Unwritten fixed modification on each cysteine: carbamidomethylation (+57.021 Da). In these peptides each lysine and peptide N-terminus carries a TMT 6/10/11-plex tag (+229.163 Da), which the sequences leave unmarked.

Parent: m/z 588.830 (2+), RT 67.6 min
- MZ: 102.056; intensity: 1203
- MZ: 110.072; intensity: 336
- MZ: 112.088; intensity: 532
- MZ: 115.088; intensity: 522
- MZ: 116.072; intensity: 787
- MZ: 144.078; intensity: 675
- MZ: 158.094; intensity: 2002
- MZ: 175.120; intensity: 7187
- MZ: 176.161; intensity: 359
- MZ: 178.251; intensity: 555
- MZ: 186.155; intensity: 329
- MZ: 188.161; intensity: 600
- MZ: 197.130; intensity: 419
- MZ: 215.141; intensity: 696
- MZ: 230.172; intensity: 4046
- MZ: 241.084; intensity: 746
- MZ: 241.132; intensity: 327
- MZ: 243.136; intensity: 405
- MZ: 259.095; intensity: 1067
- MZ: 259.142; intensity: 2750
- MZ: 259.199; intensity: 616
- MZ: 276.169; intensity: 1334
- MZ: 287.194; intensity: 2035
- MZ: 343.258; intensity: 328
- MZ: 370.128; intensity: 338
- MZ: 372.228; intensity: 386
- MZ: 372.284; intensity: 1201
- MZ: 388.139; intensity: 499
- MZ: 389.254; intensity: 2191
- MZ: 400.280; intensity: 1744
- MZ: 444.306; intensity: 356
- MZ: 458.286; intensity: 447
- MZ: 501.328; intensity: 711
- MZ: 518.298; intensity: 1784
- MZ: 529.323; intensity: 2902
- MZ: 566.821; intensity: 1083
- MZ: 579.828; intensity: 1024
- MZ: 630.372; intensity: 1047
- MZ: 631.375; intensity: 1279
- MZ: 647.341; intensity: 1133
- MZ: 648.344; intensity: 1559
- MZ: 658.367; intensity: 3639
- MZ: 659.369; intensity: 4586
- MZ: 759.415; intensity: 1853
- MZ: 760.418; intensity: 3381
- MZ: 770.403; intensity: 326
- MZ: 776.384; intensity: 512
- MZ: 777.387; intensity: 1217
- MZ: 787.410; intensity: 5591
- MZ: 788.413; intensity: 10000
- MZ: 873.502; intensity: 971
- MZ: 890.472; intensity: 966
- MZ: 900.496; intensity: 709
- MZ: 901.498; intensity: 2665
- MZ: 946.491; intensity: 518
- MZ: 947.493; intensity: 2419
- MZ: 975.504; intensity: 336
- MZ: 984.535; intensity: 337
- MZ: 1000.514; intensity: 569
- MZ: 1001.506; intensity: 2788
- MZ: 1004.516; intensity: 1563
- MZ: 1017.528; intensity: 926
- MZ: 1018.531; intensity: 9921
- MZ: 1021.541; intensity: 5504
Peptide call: GIEEEITR isolated at M+1 (probable, 90%); DLNSLETR (unlikely, 5%)
PTMs: only the fixed ones
Elemental formula: C47[13C]4H87N12[15N]O18
Theoretical neutral mass: 1174.6397 Da
Neutral mass: 1175.645 Da (M+1 peak)
Peak identities (top candidate): 102.06 Imm-E, 112.09 Imm-R-17, 158.09 y1-17, 175.12 y1, 230.17 tag ion, 259.14 y2-17, 259.20 a1, 276.17 y2, 287.19 b1, 370.13 internal EEE-18, 372.23 y3-17, 372.28 a2, 388.14 internal EEE, 389.25 y3, 400.28 b2, 501.33 a3, 518.30 y4, 529.32 b3, 630.37 a4, 631.38 a4 M+1, 647.34 y5, 648.34 y5 M+1, 658.37 b4, 659.37 b4 M+1, 759.42 a5, 760.42 a5 M+1, 776.38 y6, 777.39 y6 M+1, 787.41 b5, 788.41 b5 M+1, 900.50 b6, 901.50 b6 M+1

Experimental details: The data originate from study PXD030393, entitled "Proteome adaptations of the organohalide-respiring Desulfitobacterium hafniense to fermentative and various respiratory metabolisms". Sample organism: Desulfitobacterium hafniense DCB-2. Conditions of this sample: strain: DCB-2; material: cells; extract: OFF-Gel peptide fraction; fraction: 01. Protease used: trypsin. Acquired on Orbitrap Fusion Lumos with HCD.